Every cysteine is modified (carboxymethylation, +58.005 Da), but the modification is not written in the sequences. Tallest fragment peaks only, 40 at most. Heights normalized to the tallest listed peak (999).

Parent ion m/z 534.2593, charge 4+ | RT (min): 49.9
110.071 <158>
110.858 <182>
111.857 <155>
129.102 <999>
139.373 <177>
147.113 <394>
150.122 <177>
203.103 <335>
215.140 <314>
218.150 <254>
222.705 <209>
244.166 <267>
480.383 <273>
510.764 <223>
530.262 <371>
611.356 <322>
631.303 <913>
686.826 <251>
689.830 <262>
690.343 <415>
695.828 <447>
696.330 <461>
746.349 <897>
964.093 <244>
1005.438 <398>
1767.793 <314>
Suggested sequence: none found
Precursor neutral mass: 2133.008 Da

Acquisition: Taxonomy: Homo sapiens. The protease used was trypsin. Instrument: Orbitrap Fusion.